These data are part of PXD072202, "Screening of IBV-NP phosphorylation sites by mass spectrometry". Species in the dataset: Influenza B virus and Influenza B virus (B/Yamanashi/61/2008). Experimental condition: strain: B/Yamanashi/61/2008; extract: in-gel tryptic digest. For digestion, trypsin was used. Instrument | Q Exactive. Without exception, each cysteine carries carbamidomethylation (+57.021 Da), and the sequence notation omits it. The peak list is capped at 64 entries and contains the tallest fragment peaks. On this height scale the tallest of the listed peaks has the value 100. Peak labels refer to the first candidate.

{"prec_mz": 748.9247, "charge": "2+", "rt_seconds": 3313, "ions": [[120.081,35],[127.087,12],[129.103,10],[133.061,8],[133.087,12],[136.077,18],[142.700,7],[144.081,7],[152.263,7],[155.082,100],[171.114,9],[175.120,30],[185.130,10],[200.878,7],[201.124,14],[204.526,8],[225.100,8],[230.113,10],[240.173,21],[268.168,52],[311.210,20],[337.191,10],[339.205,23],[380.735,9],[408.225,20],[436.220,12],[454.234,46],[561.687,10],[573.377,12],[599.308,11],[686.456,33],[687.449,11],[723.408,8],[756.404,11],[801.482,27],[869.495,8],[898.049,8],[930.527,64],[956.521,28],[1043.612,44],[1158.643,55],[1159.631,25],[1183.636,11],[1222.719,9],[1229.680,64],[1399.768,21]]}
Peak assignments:
y(1) 175.120
y(5) 573.377
y(6) 686.456
y(7) 801.482
y(8) 930.527
y(9) 1043.612
y(10) 1158.643
y(11) 1229.680
y(13) 1399.768
b(2) 155.082
b(3) 268.168
b(4) 339.205
b(5) 454.234
b(5)-H2O 436.220
a(2) 127.087
a(3) 240.173
a(4) 311.210
internal GI 171.114
internal IA 185.130
Proposed sequence: PGIADIEDLTLLAR, near certain, 99%
Modified residues: none
Theoretical neutral mass: 1495.8246 Da
Cleavages seen: 10 of 13
Protein: Nucleoprotein (NP, A0A6G9JWQ2)
Position in protein: 306-319
Measured neutral mass: 1495.835 Da
Specificity: one end was not made by the enzyme
Order not shown by the fragments: T10-A13